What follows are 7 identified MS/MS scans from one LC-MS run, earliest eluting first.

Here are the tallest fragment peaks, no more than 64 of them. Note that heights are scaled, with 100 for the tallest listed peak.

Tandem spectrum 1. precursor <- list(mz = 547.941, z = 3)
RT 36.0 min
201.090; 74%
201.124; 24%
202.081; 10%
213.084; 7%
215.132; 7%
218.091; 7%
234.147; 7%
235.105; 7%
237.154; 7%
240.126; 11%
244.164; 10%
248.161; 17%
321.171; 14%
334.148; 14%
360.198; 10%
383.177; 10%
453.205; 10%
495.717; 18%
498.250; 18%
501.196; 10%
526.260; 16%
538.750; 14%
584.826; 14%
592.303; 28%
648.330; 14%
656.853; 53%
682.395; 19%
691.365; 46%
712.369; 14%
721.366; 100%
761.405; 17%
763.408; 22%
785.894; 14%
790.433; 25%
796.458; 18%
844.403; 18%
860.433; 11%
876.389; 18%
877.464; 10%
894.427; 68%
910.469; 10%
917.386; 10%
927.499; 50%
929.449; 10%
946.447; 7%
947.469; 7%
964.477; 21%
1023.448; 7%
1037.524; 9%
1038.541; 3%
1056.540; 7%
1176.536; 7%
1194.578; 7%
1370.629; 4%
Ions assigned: 248.16 [y(2)]; 592.30 [y(5)]; 691.37 [y(6)]; 790.43 [y(7)]; 927.50 [y(8)]; 584.83 [y(10)^2+]; 656.85 [y(12)^2+]; 721.37 [y(13)^2+]; 785.89 [y(14)^2+]; 201.09 [b(2)]; 910.47 [y(8)-NH3]; 1037.52 [y(9)-H2O]; 1038.54 [y(9)-NH3]; 648.33 [y(12)-NH3^2+]; 712.37 [y(13)-H2O^2+]; 201.12 [SL internal]
Possible peptides:
* AEEGSLQHVVNETTK (confidence 99%)
Formula: C68H112N20O27; Precursor neutral mass: 1640.801 Da

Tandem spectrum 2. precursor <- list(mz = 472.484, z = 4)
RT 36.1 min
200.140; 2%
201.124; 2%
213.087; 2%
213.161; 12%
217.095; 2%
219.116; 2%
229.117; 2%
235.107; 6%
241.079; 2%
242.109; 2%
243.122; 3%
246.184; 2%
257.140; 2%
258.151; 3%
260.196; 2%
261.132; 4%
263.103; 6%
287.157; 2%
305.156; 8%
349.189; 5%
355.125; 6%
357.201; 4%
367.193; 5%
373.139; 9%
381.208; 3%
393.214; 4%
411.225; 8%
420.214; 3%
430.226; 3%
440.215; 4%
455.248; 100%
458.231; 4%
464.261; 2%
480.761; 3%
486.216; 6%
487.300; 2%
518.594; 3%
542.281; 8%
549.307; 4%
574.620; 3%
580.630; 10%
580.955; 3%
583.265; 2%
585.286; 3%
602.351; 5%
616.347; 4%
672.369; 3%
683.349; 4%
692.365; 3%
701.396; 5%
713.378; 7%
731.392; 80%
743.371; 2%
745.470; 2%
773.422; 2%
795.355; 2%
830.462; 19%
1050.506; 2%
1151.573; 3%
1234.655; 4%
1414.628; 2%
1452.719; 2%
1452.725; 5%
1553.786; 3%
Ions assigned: 773.42 [y(7)]; 549.31 [y(10)^2+]; 1234.66 [y(11)]; 683.35 [y(12)^2+]; 1452.73 [y(13)]; 1553.79 [y(14)]; 518.59 [y(14)^3+]; 542.28 [y(15)^3+]; 580.63 [y(16)^3+]; 263.10 [b(2)]; 235.11 [a(2)]
Possible peptides:
* FDATSMHARPDLAAQQK (confidence 90%)
Formula: C80H127N25O26S; Precursor neutral mass: 1885.907 Da

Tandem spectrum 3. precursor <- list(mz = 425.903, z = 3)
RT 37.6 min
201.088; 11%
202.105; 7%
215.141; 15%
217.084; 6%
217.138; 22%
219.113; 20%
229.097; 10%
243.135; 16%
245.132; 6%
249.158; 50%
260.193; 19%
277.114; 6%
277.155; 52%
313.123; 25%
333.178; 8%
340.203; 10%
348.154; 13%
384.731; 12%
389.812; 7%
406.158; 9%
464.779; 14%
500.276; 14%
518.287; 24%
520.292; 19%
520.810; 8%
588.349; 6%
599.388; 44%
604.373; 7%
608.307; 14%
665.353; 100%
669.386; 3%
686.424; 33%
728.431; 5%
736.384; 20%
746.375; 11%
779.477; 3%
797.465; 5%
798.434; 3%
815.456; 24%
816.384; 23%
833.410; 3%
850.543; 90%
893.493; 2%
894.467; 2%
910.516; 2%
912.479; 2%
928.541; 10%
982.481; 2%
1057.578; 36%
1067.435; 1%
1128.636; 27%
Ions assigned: 260.19 [y(2)]; 599.39 [y(5)]; 686.42 [y(6)]; 815.46 [y(7)]; 928.54 [y(8)]; 464.78 [y(8)^2+]; 1057.58 [y(9)]; 1128.64 [y(10)]; 219.11 [b(2)]; 348.15 [b(3)]; 669.39 [y(6)-NH3]; 797.47 [y(7)-H2O]; 798.43 [y(7)-NH3]; 520.29 [y(9)-H2O^2+]
Possible peptides:
* FAELESPNKLK (confidence 99%)
Formula: C58H94N14O18; Precursor neutral mass: 1274.687 Da

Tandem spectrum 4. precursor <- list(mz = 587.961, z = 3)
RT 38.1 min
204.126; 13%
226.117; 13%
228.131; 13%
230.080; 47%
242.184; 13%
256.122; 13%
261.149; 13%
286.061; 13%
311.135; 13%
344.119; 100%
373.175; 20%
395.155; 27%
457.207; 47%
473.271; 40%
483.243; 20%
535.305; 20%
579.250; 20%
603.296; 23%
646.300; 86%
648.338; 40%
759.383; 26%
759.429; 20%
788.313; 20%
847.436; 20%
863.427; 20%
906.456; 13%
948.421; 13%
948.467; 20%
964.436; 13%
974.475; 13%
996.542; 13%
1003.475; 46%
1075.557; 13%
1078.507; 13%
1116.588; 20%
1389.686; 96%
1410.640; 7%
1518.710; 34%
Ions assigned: 483.24 [y(4)]; 646.30 [y(5)]; 759.38 [y(6)]; 1389.69 [y(11)]; 1518.71 [y(12)]; 373.18 [b(4)]; 1003.48 [b(9)]; 226.12 [b(3)-H2O]
Possible peptides:
* GSVEPDRYVIYGNHR (confidence 90%)
Formula: C77H116N24O24; Precursor neutral mass: 1760.861 Da

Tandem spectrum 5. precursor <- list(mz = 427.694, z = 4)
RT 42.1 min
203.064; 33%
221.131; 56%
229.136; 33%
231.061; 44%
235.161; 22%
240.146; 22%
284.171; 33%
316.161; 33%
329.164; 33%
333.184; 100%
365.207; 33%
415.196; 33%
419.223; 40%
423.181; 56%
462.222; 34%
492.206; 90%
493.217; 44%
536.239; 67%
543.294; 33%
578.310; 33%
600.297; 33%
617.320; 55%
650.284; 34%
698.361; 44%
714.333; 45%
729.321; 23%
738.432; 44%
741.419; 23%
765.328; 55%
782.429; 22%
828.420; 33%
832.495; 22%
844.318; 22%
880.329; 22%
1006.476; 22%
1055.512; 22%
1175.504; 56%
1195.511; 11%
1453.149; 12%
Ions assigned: 284.17 [y(2)]; 617.32 [y(4)]; 828.42 [y(6)]; 231.06 [b(2)]; 765.33 [b(7)]; 880.33 [b(8)]; 600.30 [y(4)-NH3]; 714.33 [y(5)-NH3]; 203.06 [a(2)]
Possible peptides:
* DDGTYRGDPNWFHK (confidence 90%)
Formula: C76H102N22O24; Precursor neutral mass: 1706.747 Da

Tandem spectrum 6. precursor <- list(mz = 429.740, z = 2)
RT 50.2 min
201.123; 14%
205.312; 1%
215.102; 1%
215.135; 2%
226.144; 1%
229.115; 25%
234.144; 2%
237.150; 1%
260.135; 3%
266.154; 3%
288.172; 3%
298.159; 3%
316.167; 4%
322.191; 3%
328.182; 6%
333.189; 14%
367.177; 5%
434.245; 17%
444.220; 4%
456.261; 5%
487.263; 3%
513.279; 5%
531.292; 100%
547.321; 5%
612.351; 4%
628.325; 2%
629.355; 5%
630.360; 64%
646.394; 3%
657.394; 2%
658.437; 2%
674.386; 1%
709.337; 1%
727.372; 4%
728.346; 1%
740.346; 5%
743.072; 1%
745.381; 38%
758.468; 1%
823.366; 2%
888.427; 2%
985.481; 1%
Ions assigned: 333.19 [y(2)]; 434.25 [y(3)]; 531.29 [y(4)]; 266.15 [y(4)^2+]; 630.36 [y(5)]; 745.38 [y(6)]; 229.12 [b(2)]; 328.18 [b(3)]; 316.17 [y(2)-NH3]; 513.28 [y(4)-H2O]; 612.35 [y(5)-H2O]; 727.37 [y(6)-H2O]; 728.35 [y(6)-NH3]; 201.12 [a(2)]; 215.10 [DV internal]
Possible peptides:
* LDVPTWK (confidence 99%)
Formula: C41H63N9O11; Precursor neutral mass: 857.465 Da

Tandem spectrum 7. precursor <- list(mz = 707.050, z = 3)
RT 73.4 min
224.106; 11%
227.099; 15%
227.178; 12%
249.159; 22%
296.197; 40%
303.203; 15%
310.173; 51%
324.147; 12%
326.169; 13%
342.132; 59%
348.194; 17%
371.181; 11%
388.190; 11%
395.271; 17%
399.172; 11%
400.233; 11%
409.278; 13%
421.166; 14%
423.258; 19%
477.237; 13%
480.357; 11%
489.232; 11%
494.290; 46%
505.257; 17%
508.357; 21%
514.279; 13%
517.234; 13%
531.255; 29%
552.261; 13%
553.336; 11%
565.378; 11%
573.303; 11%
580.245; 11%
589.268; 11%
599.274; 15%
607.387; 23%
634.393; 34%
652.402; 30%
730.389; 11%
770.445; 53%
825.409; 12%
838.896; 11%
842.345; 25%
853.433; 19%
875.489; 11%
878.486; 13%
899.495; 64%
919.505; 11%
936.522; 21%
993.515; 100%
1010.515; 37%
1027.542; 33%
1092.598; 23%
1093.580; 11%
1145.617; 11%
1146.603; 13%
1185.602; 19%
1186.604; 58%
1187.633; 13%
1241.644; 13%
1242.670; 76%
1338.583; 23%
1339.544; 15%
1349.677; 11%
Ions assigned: 310.17 [y(2)]; 423.26 [y(3)]; 494.29 [y(4)]; 607.39 [y(5)]; 770.45 [y(6)]; 899.50 [y(7)]; 1027.54 [y(8)]; 514.28 [y(8)^2+]; 1241.64 [y(10)]; 1010.52 [y(18)^2+]; 296.20 [b(3)]; 395.27 [b(4)]; 508.36 [b(5)]; 565.38 [b(6)]; 652.40 [b(7)]; 878.49 [b(9)]; 993.52 [b(10)]; 1092.60 [b(11)]; 1349.68 [b(13)]; 634.39 [b(7)-H2O]; 480.36 [a(5)]; 342.13 [PED internal]; 348.19 [YIA internal]; 409.28 [PVVL internal]; 477.24 [EYIA internal]; 553.34 [PVVLGS internal]
Possible peptides:
* VPVVLGSPEDVQEYIAIYK (confidence 99%)
Formula: C99H155N21O30; Precursor neutral mass: 2118.128 Da

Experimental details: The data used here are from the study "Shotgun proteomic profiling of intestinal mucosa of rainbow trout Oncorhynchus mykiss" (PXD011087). Species: Oncorhynchus mykiss. Conditions of this sample: material: posterior intestinal mucosa; treatment: Yersinia ruckeri biotype 1 (CSF007-82) bath exposure; time: 3 days post exposure; extract: FASP tryptic digest. Digestion protease: trypsin. Spectra were acquired on TripleTOF 5600.